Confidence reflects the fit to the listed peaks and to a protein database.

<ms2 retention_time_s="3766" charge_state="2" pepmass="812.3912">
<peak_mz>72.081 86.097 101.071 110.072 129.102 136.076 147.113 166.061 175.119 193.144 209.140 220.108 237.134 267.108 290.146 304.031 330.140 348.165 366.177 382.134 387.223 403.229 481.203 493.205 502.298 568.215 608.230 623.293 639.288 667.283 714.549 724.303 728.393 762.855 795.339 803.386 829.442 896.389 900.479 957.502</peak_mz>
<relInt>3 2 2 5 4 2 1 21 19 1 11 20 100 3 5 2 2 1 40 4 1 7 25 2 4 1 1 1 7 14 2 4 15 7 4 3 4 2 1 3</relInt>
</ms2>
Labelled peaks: 237.134 (b2), 366.177 (b3), 481.203 (b4), 175.119 (y1), 728.393 (y6), 667.283 (b5), 209.140 (a2), 403.229 (y3), 639.288 (a5), 762.855 (y13++), 110.072 (imm H), 290.146 (y2), 829.442 (y7), 502.298 (y4), 795.339 (b7), 724.303 (b6), 382.134 (HED internal), 267.108 (HE internal), 803.386 (parent-H2O++), 957.502 (y9), 72.081 (imm V), 896.389 (b8), 86.097 (imm L/I), 900.479 (y8), 568.215 (HEDW internal), 348.165 (b3-H2O)
Likeliest peptide: VHEDWGATPEVIDR, near certain
Monoisotopic mass: 1622.7689 Da
Precursor error: -0.6 ppm
Matched intensity: 82%
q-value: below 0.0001
From protein: Urease (URE1, O13465)
Protein positions: 484-497
Observed mass: 1622.768 Da

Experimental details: Sampled organism(s): Cryptococcus neoformans VNI. Experimental condition: strain: clinical isolate 2807 (VNI); material: cytoplasmic protein extract of yeast cells; medium: minimal medium. The proteins were cleaved with trypsin. The instrument was Q Exactive HF.